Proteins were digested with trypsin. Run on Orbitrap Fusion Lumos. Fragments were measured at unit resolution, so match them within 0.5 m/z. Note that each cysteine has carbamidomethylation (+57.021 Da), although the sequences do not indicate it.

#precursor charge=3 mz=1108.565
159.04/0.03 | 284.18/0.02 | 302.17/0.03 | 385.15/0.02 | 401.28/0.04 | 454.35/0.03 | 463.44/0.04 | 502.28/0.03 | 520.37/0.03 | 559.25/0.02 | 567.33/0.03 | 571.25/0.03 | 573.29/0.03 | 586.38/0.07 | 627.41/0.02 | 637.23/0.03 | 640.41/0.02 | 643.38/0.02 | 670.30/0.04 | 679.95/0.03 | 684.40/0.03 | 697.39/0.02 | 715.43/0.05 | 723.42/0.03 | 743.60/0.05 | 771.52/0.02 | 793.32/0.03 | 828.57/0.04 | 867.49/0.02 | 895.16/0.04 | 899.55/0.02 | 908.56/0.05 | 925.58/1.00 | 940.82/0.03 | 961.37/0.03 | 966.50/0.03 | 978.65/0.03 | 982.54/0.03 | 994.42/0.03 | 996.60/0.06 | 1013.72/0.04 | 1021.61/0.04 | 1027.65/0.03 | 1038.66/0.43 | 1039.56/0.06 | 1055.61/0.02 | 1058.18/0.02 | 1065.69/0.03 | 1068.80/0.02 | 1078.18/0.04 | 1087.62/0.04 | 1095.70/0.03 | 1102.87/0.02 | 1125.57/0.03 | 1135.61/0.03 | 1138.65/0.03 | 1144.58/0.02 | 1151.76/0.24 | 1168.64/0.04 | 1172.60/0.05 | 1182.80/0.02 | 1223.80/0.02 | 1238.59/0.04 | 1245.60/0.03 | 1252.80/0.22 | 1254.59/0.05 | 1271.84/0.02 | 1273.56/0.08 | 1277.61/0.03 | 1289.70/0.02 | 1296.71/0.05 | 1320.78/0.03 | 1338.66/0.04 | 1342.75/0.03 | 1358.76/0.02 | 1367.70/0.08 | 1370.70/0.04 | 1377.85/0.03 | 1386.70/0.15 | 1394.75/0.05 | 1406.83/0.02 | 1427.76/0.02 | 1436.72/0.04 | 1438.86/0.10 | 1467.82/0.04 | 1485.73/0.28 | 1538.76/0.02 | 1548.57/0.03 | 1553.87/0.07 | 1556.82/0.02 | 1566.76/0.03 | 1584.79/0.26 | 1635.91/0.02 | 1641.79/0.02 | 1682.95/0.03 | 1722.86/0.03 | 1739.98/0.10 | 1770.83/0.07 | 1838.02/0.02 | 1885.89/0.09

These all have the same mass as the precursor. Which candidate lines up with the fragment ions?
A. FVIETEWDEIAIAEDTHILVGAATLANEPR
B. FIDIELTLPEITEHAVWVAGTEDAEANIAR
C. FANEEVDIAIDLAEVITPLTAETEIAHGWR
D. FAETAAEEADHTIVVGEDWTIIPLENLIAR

Choice D, FAETAAEEADHTIVVGEDWTIIPLENLIAR. For the b and y ions, the match counts are 4 for A, 4 for B, 2 for C and 26 for D.

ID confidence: 99%
What each peak is:
immonium W: 159.04
b(5)-H2O: 502.28
b(6)-H2O: 573.29
y(5): 586.38
y(6)-H2O: 697.39
y(6): 715.43
y(7): 828.57
y(8)-NH3: 908.56
y(8): 925.58
y(9)-NH3: 1021.61
y(9): 1038.66
y(9) iso1: 1039.56
y(10): 1151.76
b(11): 1172.60
a(12): 1245.60
y(11): 1252.80
b(12): 1273.56
y(24) 2+: 1367.70
b(13): 1386.70
y(12): 1438.86
b(14): 1485.73
y(13): 1553.87
b(15): 1584.79
b(16): 1641.79
y(14): 1682.95
y(15): 1739.98
b(17): 1770.83
b(18): 1885.89